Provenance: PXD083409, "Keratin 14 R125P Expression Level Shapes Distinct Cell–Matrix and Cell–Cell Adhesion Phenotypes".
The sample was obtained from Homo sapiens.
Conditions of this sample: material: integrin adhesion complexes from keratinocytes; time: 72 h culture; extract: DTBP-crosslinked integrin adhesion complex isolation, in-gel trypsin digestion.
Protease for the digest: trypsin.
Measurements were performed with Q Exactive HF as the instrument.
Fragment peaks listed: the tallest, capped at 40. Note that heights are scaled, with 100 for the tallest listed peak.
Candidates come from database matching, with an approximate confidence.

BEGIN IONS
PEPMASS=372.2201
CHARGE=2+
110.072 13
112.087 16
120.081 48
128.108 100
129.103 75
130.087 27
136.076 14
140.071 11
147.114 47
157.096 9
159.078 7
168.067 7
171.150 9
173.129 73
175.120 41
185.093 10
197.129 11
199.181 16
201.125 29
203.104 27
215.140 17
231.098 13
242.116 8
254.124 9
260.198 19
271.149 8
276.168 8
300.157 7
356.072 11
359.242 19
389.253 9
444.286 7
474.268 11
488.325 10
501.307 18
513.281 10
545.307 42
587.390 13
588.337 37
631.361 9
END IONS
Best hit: EIGPLSK (weak); alternatively EISPAVK (very weak)
Another sequence also explains some of the peaks.
Measured neutral mass: 742.426 Da
Fragment annotation under the best match:
129.103,y1-18
130.087,y1-17
147.114,y1
215.140,a2
300.157,b3
444.286,y4
501.307,y5